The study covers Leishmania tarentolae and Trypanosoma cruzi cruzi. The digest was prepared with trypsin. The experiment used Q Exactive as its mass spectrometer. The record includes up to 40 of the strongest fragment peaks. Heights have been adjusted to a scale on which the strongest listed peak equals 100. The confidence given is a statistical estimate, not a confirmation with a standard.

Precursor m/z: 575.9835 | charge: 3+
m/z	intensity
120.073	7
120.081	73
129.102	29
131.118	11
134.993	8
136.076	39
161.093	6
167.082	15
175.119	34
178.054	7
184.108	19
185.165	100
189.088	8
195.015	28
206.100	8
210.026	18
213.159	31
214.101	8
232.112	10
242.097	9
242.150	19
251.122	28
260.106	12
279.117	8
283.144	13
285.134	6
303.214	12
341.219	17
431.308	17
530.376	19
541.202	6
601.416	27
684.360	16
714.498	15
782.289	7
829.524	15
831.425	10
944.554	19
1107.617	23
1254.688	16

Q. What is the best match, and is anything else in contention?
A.
1. VLQMFYDDLAVKKR - 99%

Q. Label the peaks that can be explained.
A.
  175.119 y1
  303.214 y2
  431.308 y3
  530.376 y4
  601.416 y5
  714.498 y6
  829.524 y7
  944.554 y8
  1107.617 y9
  1254.688 y10
  213.159 b2
  341.219 b3
  684.360 y11-H2O(2+)
  185.165 a2
  232.112 int QM-CO
  242.150 int LQ
  251.122 int MF-CO
  260.106 int QM
  279.117 int MF
  120.081 Imm-F
  136.076 Imm-Y

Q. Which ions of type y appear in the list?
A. y1, y2, y3, y4, y5, y6, y7, y8, y9 and y10.

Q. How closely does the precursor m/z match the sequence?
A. By calculation the m/z is 575.9834, which means an error of +0.2 ppm.

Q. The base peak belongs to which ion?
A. The peak at m/z 185.165 is the ion a2, which here means the first 2 residues (VL), charge 1+, minus CO.

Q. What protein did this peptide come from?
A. Uncharacterized protein (LtaPh_1500700, A0A640KBX9, Leishmania tarentolae), residues 146 to 159.